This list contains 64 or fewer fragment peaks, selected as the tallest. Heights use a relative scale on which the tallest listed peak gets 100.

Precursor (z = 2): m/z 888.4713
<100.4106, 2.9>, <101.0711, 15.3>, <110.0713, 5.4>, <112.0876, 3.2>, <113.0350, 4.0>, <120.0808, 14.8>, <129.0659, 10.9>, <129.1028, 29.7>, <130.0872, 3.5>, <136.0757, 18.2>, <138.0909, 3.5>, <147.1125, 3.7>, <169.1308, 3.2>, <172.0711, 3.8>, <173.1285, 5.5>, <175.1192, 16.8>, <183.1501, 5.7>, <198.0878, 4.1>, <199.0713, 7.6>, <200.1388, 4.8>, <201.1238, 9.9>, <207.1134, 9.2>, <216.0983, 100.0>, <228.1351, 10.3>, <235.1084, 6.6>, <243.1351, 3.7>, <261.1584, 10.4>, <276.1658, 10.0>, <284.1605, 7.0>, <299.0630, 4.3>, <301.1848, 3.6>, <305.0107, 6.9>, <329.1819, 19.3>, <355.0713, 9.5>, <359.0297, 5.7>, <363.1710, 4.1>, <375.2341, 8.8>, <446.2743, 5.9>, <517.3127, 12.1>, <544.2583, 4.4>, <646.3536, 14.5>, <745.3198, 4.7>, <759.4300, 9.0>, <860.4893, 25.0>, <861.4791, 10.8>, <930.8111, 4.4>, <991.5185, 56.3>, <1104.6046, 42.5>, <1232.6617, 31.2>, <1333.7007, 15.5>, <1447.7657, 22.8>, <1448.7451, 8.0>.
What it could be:
1. TNINTQLMTIEAAVTR (0.99)
Calculated monoisotopic mass: 1774.9247 Da
Error: +1.9 ppm
Bond coverage: 14 of 15
From protein: Alpha-galactosidase (melA, O34645)
Annotation:
- immonium Q, 101.0711
- immonium R-NH3, 112.0876
- internal VT-CO, 173.1285
- y_1, 175.1192
- b_2-H2O, 198.0878
- b_2-NH3, 199.0713
- internal NI-CO, 200.1388
- internal VT, 201.1238
- b_2, 216.0983
- internal NI, 228.1351
- internal IE, 243.1351
- y_2, 276.1658
- a_3, 301.1848
- b_3, 329.1819
- y_3, 375.2341
- y_4, 446.2743
- y_5, 517.3127
- y_6, 646.3536
- y_7, 759.4300
- y_8, 860.4893
- y_9, 991.5185
- y_10, 1104.6046
- y_11, 1232.6617
- y_12, 1333.7007
- y_13, 1447.7657

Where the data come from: The sample was obtained from Bacillus subtilis subsp. subtilis str. 168. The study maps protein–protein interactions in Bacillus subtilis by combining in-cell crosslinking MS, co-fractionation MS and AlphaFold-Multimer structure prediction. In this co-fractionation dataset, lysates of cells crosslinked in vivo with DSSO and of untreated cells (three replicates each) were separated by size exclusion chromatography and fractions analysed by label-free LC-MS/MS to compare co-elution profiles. Sample details: strain: 168. The protease used was trypsin. Source instrument: Q Exactive.